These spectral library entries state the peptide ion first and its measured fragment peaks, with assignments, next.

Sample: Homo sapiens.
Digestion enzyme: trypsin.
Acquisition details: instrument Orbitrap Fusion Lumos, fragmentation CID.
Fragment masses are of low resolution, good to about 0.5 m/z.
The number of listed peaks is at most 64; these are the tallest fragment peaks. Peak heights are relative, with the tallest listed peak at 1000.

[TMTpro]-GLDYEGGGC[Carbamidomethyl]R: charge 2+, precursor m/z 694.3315
230.14 [26]
362.22 [42] (b1)
447.29 [32] (a2)
451.38 [46]
475.32 [67] (b2)
489.23 [31] (y5-NH3)
506.19 [399] (y5)
506.84 [21]
538.35 [55]
589.40 [55]
590.37 [790] (b3)
591.30 [78] (b3 iso1)
635.22 [31] (y6)
639.84 [68]
648.91 [103]
649.84 [22]
653.83 [28]
661.60 [26]
662.37 [26]
673.38 [49]
676.42 [70]
676.95 [23]
677.39 [31]
682.08 [31]
682.71 [31]
685.40 [159] (p-H2O++)
685.94 [65]
704.30 [29]
753.44 [69] (b4)
762.84 [47]
763.35 [42]
798.39 [1000] (y7)
799.31 [178] (y7 iso1)
839.53 [32]
854.44 [24] (a5)
882.45 [413] (b5)
883.46 [53] (b5 iso1)
913.39 [57] (y8)
939.49 [58] (b6)
961.45 [25]
963.44 [29]
996.56 [63] (b7)
1026.45 [52] (y9)
1053.65 [57] (b8)
1083.50 [55]
1155.55 [34]
1158.51 [85]
1209.56 [37]
1210.56 [27]
1213.59 [95] (b9)
1214.43 [22] (b9 iso1)
1215.46 [27]
1226.53 [212]
1227.56 [488]
1228.59 [265]
1229.53 [224]
1230.59 [279]
1231.20 [23]
1231.60 [343]
1232.57 [399]
1233.57 [265]
1234.57 [31]
1256.48 [22]
1257.55 [27]
Probability: 0.99

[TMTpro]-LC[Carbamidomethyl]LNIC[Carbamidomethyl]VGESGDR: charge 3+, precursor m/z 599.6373
347.05 [189] (y3)
387.75 [79]
388.25 [84]
401.31 [155]
401.79 [124]
403.24 [156]
434.18 [145] (y4)
437.56 [97]
445.47 [103]
446.36 [102]
451.41 [838]
452.35 [120]
459.77 [566]
460.27 [191]
468.55 [181]
482.75 [129]
483.16 [79]
494.36 [233]
496.79 [85] (y9++)
503.79 [99]
539.28 [149]
539.72 [249] (b6++)
540.06 [240]
543.80 [444]
544.41 [214]
560.32 [395] (b2-H2O)
560.99 [98]
561.65 [133]
563.22 [129] (y5)
564.21 [92]
564.57 [143]
574.04 [94]
578.48 [108]
579.02 [668]
579.58 [78]
580.81 [79]
583.80 [95]
587.69 [73]
588.09 [125]
589.36 [162] (b7++)
589.82 [90]
594.07 [130]
617.31 [132]
617.79 [83] (b8++)
618.30 [105]
620.31 [610] (y6)
621.23 [151] (y6 iso1)
659.37 [324]
659.88 [257]
661.32 [124]
673.90 [1000]
674.37 [587]
678.49 [92]
682.38 [104] (b9++)
716.35 [114]
716.91 [112]
719.37 [272] (y7)
725.90 [84] (b10++)
746.44 [76]
774.43 [100]
805.37 [201] (b4)
879.30 [382] (y8)
880.44 [78] (y8 iso1)
918.52 [165] (b5)
Probability: 0.99

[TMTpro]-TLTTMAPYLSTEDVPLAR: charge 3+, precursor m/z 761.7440
451.36 [128]
452.30 [41]
456.34 [1000] (y4)
457.26 [323] (y4 iso1)
462.24 [54]
522.40 [82]
555.36 [55] (y5)
592.86 [56]
621.50 [68]
648.81 [188] (b9++)
649.37 [261]
650.10 [50]
670.41 [134] (y6)
671.48 [46] (y6 iso1)
680.79 [69]
681.35 [130] (y12++)
692.32 [66]
692.90 [67]
693.48 [40]
734.46 [155]
735.39 [51]
744.25 [42]
750.20 [519]
775.81 [50]
798.43 [98] (b12-H2O++)
798.89 [120]
799.47 [138] (y7)
800.47 [69] (y7 iso1)
806.40 [66]
807.37 [67]
808.03 [65]
831.91 [59]
832.50 [103] (y15++)
852.43 [94] (b5)
853.48 [46] (b5 iso1)
864.91 [78] (b13++)
865.44 [149]
865.96 [91]
877.36 [46]
881.41 [89]
881.99 [127]
882.40 [87]
900.47 [72] (y8)
900.95 [47]
901.46 [56]
902.45 [43]
905.52 [64]
906.45 [73]
914.46 [358] (b14++)
914.99 [969]
915.52 [540]
916.24 [47]
917.45 [136]
923.49 [307] (b6)
924.52 [206] (b6 iso1)
925.62 [56]
951.50 [43]
987.47 [79] (y9)
988.57 [87]
1054.96 [42]
1055.57 [90]
1056.04 [78]
1296.74 [69] (b9)
1297.71 [79]
Probability: 0.99

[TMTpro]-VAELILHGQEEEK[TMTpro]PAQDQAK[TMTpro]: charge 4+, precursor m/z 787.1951
451.40 [353] (y1)
569.42 [248] (b8++)
633.34 [213] (b9++ or y3-NH3)
650.36 [246] (y3)
677.81 [205]
678.28 [122]
678.69 [207]
695.69 [440]
696.05 [312] (b13+++)
696.51 [440]
717.37 [336] (b4)
735.03 [204]
735.41 [151]
735.79 [351]
737.97 [133]
747.40 [119] (y4-H2O or y8++)
748.60 [119]
751.90 [210]
752.31 [493]
752.71 [577]
755.45 [224]
765.43 [249] (y4)
765.96 [155]
769.50 [197]
772.86 [148]
812.57 [162]
827.51 [270]
830.53 [426] (b5)
833.11 [259]
833.53 [367]
875.94 [277]
876.48 [244] (y10++ or y5-NH3)
877.34 [119]
897.95 [147]
898.97 [352]
899.42 [353] (b19+++)
899.83 [181]
943.71 [405] (b6)
944.53 [138] (b6 iso1)
971.76 [180]
991.97 [182]
995.66 [173]
996.47 [1000]
996.99 [186]
997.29 [355]
997.85 [740]
998.39 [396]
1005.53 [243] (y12++)
1006.49 [163]
1033.50 [369] (y13++)
1034.03 [362]
1034.49 [222]
1043.19 [214] (b13++)
1043.72 [126]
1061.59 [366] (y7)
1062.65 [261]
1100.14 [205]
1100.63 [461]
1101.09 [308]
1101.66 [163]
1102.06 [471] (y14++)
1102.61 [496]
1103.08 [290]
1103.57 [290]
Probability: 0.99